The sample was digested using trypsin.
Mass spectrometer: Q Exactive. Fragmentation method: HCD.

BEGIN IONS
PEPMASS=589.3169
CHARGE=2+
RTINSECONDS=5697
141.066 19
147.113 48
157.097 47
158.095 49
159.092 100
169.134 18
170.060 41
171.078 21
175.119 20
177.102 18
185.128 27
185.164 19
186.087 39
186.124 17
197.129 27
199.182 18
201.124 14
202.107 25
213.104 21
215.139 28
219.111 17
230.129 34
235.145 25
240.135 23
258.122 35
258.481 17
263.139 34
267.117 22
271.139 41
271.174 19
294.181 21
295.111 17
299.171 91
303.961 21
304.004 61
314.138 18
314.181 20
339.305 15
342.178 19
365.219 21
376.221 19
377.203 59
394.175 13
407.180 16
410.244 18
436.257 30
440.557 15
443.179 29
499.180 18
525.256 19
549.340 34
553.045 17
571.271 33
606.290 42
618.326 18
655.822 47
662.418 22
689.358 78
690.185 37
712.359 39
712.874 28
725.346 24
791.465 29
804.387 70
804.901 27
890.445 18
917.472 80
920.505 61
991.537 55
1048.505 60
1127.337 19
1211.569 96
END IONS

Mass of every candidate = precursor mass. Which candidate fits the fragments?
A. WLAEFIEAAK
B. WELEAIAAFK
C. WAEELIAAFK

Selected: C, WAEELIAAFK. Matched b and y ions: 2 for A, 6 for B and 10 for C.

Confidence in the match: high, 99%
Peak assignments:
m/z 147.113: y(1)
m/z 159.092: imm(W)
m/z 230.129: a(2)
m/z 258.122: b(2)
m/z 294.181: y(2)
m/z 365.219: y(3)
m/z 436.257: y(4)
m/z 549.340: y(5)
m/z 662.418: y(6)
m/z 791.465: y(7)
m/z 920.505: y(8)
m/z 991.537: y(9)
Further peaks fit a co-eluting peptide: GVNAIVYMIDAADREK, charge 3, m/z 588.97; its peaks: b(2) 157.097, b(3) 271.139, b(4) 342.178, y(6) 689.358, y(7) 804.387, y(8) 917.472, y(9) 1048.505, y(10) 1211.569